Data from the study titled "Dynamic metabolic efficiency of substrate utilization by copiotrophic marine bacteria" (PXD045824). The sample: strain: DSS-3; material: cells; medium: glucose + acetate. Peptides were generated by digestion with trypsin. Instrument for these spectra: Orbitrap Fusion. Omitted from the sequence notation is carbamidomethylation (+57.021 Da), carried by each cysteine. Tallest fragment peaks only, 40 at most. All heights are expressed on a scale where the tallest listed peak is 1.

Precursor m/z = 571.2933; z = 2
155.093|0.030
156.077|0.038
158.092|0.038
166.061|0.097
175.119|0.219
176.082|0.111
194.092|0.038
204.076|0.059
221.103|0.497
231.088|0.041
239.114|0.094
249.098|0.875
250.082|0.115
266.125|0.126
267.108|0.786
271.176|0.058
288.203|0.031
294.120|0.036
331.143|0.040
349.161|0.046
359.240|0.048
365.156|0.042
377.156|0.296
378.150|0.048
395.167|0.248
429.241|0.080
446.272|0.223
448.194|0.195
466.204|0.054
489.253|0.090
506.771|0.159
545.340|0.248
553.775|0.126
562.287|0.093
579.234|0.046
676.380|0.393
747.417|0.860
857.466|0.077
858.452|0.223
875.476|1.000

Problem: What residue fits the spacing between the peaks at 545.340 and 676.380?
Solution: They sit 131.040 apart, and that matches methionine (M) (residue mass 131.040).

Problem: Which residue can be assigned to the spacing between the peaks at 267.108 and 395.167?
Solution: Taking the difference yields 128.059, in agreement with glutamine (Q), residue mass 128.059.

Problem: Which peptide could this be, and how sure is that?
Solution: EHQAMVSALR
Reliability: 0.99

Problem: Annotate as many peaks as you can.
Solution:
y(1) 175.12
y(2) 288.20
y(3) 359.24
y(4) 446.27
y(5) 545.34
y(6) 676.38
y(7) 747.42
y(8) 875.48
y(9)^2 506.77
b(2) 267.11
b(3) 395.17
b(4) 466.20
y(1)-17 158.09
y(2)-17 271.18
y(4)-17 429.24
y(8)-18 857.47
y(8)-17 858.45
b(2)-18 249.10
b(3)-18 377.16
b(4)-18 448.19
b(5)-18 579.23
a(2) 239.11
precursor-18^2 562.29
int HQ 266.13
int QAM 331.14

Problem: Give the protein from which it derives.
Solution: Sec translocon accessory complex subunit YajC (yajC, Q5LR10, Ruegeria pomeroyi), residues 60 to 69.

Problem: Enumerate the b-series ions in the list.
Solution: b2, b3 and b4.